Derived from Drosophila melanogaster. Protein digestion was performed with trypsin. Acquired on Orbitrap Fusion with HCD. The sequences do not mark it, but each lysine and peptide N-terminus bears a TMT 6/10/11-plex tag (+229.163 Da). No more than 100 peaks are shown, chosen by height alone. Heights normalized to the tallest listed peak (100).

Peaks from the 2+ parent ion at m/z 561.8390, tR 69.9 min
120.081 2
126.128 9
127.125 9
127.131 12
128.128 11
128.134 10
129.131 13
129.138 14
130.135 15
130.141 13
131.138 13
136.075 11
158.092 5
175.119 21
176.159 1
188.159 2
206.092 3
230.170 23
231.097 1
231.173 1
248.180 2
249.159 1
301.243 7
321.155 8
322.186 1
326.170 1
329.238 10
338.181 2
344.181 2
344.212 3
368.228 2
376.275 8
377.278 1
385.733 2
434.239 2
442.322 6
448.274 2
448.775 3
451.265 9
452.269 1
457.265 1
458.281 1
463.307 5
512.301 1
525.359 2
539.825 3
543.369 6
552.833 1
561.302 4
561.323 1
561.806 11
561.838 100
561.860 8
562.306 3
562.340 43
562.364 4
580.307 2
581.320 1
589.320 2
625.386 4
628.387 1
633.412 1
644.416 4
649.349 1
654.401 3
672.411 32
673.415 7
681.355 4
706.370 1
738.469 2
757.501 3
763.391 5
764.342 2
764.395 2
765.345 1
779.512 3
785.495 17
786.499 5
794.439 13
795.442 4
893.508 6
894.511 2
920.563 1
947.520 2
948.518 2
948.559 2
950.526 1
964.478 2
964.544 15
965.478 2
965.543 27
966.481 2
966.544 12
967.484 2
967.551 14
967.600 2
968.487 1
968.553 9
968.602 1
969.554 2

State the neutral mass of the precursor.
Subtract 1.00728 from the m/z and multiply the result by 2: 1121.663 Da.

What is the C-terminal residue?
Arginine, written R.

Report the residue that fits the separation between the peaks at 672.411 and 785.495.
The interval measures 113.084 and matches leucine or isoleucine (L/I), residue mass 113.084.

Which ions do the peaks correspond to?
126.128 = reporter ion, 127.125 = reporter ion, 127.131 = reporter ion, 128.128 = reporter ion, 128.134 = reporter ion, 129.131 = reporter ion, 129.138 = reporter ion, 130.135 = reporter ion, 130.141 = reporter ion, 131.138 = reporter ion, 136.075 = immonium Y, 158.092 = y1-NH3, 175.119 = y1, 230.170 = tag ion, 231.097 = internal-TE, 231.173 = tag ion isotope, 301.243 = a1, 321.155 = y2-NH3, 326.170 = internal-LTE-H2O, 329.238 = b1, 338.181 = y2, 344.181 = internal-LTE, 434.239 = y3-NH3, 442.322 = b2, 451.265 = y3, 452.269 = y3 isotope, 457.265 = internal-LTEL, 525.359 = b3-H2O, 543.369 = b3, 552.833 = parent-H2O++, 561.838 = parent++, 562.340 = parent++ isotope, 580.307 = y4, 644.416 = a4, 654.401 = b4-H2O, 672.411 = b4, 673.415 = b4 isotope, 681.355 = y5, 757.501 = a5, 785.495 = b5, 786.499 = b5 isotope, 794.439 = y6, 795.442 = y6 isotope, 920.563 = a6, 948.559 = b6

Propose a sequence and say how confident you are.
VLTELYR
Estimated probability: 0.99

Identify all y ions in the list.
y1, y2, y3, y4, y5 and y6.

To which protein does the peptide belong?
Enhancer of mRNA-decapping protein 4 homolog (Ge-1, Q9VKK1), residues 1315 to 1321.